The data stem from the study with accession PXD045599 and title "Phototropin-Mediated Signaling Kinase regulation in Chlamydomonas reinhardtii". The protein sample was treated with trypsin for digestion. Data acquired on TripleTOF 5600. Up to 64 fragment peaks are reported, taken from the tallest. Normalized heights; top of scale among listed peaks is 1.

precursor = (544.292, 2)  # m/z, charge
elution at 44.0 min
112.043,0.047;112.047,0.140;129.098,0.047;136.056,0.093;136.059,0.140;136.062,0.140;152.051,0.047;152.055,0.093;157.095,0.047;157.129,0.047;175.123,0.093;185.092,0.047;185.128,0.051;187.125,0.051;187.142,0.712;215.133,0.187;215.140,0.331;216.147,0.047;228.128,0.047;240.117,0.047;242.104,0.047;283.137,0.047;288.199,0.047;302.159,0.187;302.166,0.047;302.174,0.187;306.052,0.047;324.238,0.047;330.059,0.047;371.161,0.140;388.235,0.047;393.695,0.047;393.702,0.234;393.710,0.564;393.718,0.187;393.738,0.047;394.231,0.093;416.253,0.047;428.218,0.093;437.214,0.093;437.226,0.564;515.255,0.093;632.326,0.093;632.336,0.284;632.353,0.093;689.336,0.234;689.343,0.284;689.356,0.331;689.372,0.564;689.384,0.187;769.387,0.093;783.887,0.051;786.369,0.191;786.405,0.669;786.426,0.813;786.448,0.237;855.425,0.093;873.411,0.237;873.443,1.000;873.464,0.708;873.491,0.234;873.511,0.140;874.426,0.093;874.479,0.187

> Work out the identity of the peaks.
m/z 288.199: y2+ +IR
m/z 632.336: y5+ +SEQ
m/z 689.356: y6+ +G
m/z 786.405: y7+ +P
m/z 393.710: y7++
m/z 873.443: y8+ +S
m/z 437.226: y8++
m/z 215.140: b2+ +TI
m/z 302.174: b3+ +S
m/z 769.387: y7-NH3+
m/z 855.425: y8-H2O+
m/z 428.218: y8-H2O++
m/z 187.142: a2+
m/z 185.092: internal SP

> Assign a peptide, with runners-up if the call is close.
TISPGSEQIR
Reliability: 99%

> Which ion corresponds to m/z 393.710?
At m/z 393.710: y7++, corresponding to the last 7 residues (PGSEQIR), charge 2+.

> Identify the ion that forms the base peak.
m/z 873.443 is y8+: the last 8 residues (SPGSEQIR), charge 1+.

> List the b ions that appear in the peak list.
b2 and b3.